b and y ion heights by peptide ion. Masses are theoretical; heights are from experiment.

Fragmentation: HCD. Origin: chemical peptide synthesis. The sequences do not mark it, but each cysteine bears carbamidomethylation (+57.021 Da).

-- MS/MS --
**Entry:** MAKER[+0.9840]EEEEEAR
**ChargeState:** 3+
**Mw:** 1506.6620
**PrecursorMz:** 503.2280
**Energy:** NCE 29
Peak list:
504.2412, int 100 <y4>
633.2839, int 98 <y5>
688.8181, int 75 <y11++>
246.1561, int 66 <y2>
375.1987, int 57 <y3>
762.3264, int 54 <y6>
653.2995, int 37 <y10++>
891.3690, int 32 <y7>
175.1190, int 24 <y1>
203.0849, int 19 <b2>
746.3502, int 8 <b6>
460.2224, int 6 <b4>

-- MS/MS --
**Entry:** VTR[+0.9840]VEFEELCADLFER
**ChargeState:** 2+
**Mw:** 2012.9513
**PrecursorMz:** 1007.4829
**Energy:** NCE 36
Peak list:
564.3140, int 100 <y4>
1428.6464, int 73 <y11>
910.4088, int 72 <y7>
1557.6890, int 70 <y12>
1023.4928, int 68 <y8>
1281.5780, int 65 <y10>
1152.5354, int 64 <y9>
201.1234, int 50 <b2>
358.2085, int 45 <b3>
175.1190, int 40 <y1>
1656.7574, int 30 <y13>
750.3781, int 28 <y6>
679.3409, int 25 <y5>
451.2299, int 23 <y3>
304.1616, int 16 <y2>
457.2769, int 8 <b4>
1264.5878, int 3 <b10>

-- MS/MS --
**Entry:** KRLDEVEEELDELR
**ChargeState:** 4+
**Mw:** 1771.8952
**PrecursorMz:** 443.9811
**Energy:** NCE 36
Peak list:
532.2725, int 100 <y4>
288.2030, int 56 <y2>
417.2456, int 53 <y3>
175.1190, int 41 <y1>
642.3569, int 39 <b5>
741.4254, int 23 <b6>
645.3566, int 22 <y5>
870.4680, int 22 <b7>
513.3143, int 19 <b4>
999.5106, int 16 <b8>
371.2163, int 12 <b6++>
435.7376, int 11 <b7++>
500.2589, int 11 <b8++>
321.6821, int 5 <b5++>
564.7802, int 2 <b9++>
1128.5531, int 2 <b9>

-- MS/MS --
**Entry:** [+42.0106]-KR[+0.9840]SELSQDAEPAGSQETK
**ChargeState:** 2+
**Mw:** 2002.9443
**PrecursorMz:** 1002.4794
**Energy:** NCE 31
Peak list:
817.4050, int 100 <y8>
1017.4847, int 21 <y10>
1347.6023, int 19 <y13>
1132.5117, int 17 <y11>
248.1605, int 15 <y2>
946.4476, int 15 <y9>
649.3151, int 14 <y6>
328.1979, int 10 <b2>
1187.5538, int 10 <b10>
987.4742, int 5 <b8>
1260.5702, int 5 <y12>
1676.7610, int 5 <y16>
377.2031, int 4 <y3>
505.2617, int 4 <y4>
544.2726, int 4 <b4>
592.2937, int 4 <y5>
720.3522, int 4 <y7>
1460.6864, int 4 <y14>
171.1128, int 3 <b1>

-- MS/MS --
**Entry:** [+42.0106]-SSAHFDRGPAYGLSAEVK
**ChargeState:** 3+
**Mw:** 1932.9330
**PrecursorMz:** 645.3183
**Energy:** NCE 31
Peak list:
755.3884, int 100 <y14++>
844.8868, int 96 <b16++>
246.1812, int 92 <y2>
823.9179, int 75 <y15++>
701.3309, int 68 <b13++>
147.1128, int 67 <y1>
644.7889, int 64 <b12++>
744.8469, int 48 <b14++>
425.1779, int 36 <b4>
534.7465, int 34 <b10++>
780.3655, int 32 <b15++>
681.8542, int 27 <y13++>
616.2782, int 25 <b11++>
703.3985, int 25 <y7>
288.1190, int 14 <b3>
859.4365, int 13 <y16++>
533.2930, int 12 <y5>
624.3408, int 12 <y12++>
866.4618, int 12 <y8>
422.1908, int 10 <b7++>
450.7016, int 10 <b8++>
1068.4857, int 10 <b10>
217.0819, int 8 <b2>
499.2279, int 8 <b9++>
894.4210, int 8 <b17++>
902.9525, int 8 <y17++>
572.2463, int 7 <b5>
1401.6545, int 7 <b13>
646.3770, int 6 <y6>
1231.5491, int 6 <b11>
375.2238, int 5 <y3>
446.2609, int 5 <y4>
900.3959, int 5 <b8>
1091.5731, int 5 <y11>
937.4989, int 4 <y9>
843.3744, int 3 <b7>
1288.5706, int 3 <b12>
517.7795, int 2 <y10++>
1034.5516, int 2 <y10>
433.7346, int 1 <y8++>
1688.7664, int 1 <b16>

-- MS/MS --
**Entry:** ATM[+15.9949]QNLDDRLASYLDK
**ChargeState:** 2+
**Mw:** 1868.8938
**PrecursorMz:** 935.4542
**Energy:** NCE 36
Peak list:
262.1397, int 100 <y2>
147.1128, int 51 <y1>
375.2238, int 41 <y3>
1080.5684, int 31 <y9>
625.3192, int 27 <y5>
965.5414, int 24 <y8>
1195.5953, int 22 <y10>
1422.7223, int 21 <y12>
538.2871, int 18 <y4>
173.0921, int 16 <b2>
1308.6794, int 16 <y11>
696.3563, int 11 <y6>
320.1275, int 7 <b3>
849.4118, int 7 <y14++>
1332.6212, int 7 <b12>
1495.6846, int 7 <b13>
587.7797, int 6 <b10++>
775.8941, int 6 <y13++>
1550.7809, int 6 <y13>
531.2377, int 5 <b9++>
809.4404, int 5 <y7>
1061.4680, int 5 <b9>
1245.5892, int 4 <b11>
448.1860, int 3 <b4>
562.2290, int 3 <b5>
711.8648, int 3 <y12++>
623.2982, int 2 <b11++>
899.9356, int 2 <y15++>
1174.5521, int 2 <b10>

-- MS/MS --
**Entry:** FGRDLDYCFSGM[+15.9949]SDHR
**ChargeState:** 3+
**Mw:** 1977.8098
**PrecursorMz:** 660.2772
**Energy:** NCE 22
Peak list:
805.3257, int 100 <y7>
514.2188, int 79 <b8++>
718.2937, int 74 <y6>
638.2477, int 62 <y10++>
952.3942, int 60 <y8>
704.3362, int 56 <b6>
403.1665, int 50 <y7++>
867.3995, int 42 <b7>
1027.4302, int 42 <b8>
312.1779, int 38 <y2>
476.7007, int 35 <y8++>
631.2690, int 34 <b10++>
661.2722, int 34 <y5>
834.3268, int 27 <b14++>
359.6505, int 24 <y6++>
587.7529, int 24 <b9++>
556.7160, int 23 <y9++>
175.1190, int 22 <y1>
1174.4987, int 22 <b9>
902.8563, int 19 <b15++>
434.2034, int 14 <b7++>
733.2974, int 14 <b12++>
427.2048, int 6 <y3>
752.3032, int 6 <y12++>
331.1398, int 5 <y5++>

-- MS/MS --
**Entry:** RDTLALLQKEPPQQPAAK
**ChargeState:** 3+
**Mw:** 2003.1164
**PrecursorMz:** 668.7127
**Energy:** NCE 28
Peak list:
836.4625, int 100 <y8>
584.8379, int 72 <b10++>
418.7349, int 39 <y8++>
670.3882, int 33 <b6>
911.5309, int 33 <b8>
783.4723, int 30 <b7>
386.2398, int 18 <y4>
965.5051, int 17 <y9>
739.4097, int 14 <y7>
1168.6685, int 14 <b10>
557.3042, int 11 <b5>
809.9492, int 9 <b14++>
147.1128, int 7 <y1>
547.3036, int 7 <y10++>
1039.6259, int 7 <b9>
1093.6000, int 7 <y10>
218.1499, int 3 <y2>
633.3643, int 3 <b11++>
745.9199, int 3 <b13++>
335.6978, int 2 <b6++>
370.2085, int 2 <y7++>
392.2398, int 2 <b7++>